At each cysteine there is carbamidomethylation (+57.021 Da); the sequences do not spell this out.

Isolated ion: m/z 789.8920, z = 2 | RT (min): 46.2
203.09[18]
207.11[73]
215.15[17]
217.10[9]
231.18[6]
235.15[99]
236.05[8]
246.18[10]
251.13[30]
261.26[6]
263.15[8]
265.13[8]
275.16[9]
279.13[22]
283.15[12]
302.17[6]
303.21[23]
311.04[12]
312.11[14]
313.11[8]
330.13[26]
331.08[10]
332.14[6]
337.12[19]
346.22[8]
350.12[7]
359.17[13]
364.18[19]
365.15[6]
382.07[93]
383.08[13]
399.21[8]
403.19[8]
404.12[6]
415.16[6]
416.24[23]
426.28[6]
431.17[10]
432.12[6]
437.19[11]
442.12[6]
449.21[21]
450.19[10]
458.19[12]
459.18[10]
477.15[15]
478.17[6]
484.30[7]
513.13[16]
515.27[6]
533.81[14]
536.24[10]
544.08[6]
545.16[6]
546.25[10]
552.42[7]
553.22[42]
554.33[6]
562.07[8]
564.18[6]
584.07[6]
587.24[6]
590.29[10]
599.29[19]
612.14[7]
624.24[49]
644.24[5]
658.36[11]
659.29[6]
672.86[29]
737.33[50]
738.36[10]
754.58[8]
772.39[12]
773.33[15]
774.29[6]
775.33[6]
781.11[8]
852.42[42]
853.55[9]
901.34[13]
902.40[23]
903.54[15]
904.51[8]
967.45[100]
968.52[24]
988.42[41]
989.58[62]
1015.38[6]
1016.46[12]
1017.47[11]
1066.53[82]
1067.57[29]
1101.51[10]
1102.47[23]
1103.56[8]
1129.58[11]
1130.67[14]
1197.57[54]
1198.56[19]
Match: AYFMVDDLAHLQR - 99%
Chemical formula: C71H107N19O20S
Monoisotopic mass: 1577.7660 Da
Intensity explained: 55%
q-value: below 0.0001
Protein's organism: Bacillus subtilis
Neutral mass: 1577.769 Da
Ion assignments: y8+ at 967.45, b2+ at 235.15, b3+ at 382.07, y9+ at 1066.53, a2+ at 207.11, y10+ at 1197.57, y6+ at 737.33, y5+ at 624.24, y7+ at 852.42, y4+ at 553.22, y11++ at 672.86, y9+ isotope at 1067.57, y8+ isotope at 968.52, y3+ at 416.24, y2+ at 303.21, b3-H2O+ at 364.18, y10++ at 599.29, y10+ isotope at 1198.56, b4+ at 513.13, y9++ at 533.81, b3+ isotope at 383.08, y4-NH3+ at 536.24, y6+ isotope at 738.36, y7+ isotope at 853.55, b2-H2O+ at 217.10, y3-NH3+ at 399.21, y8++ at 484.30, b5+ at 612.14, y4+ isotope at 554.33, b3-H2O+ isotope at 365.15

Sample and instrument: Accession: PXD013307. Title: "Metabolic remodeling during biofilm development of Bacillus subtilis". Species of origin: Bacillus subtilis subsp. subtilis NCIB 3610 = ATCC 6051 = DSM 10. Conditions of this sample: strain: NCIB 3610; material: pellicle biofilm cells; time: 28 h. Proteolysis was carried out with trypsin. Method used for fragmentation: HCD. Expect fragment mass errors of up to 0.5 m/z.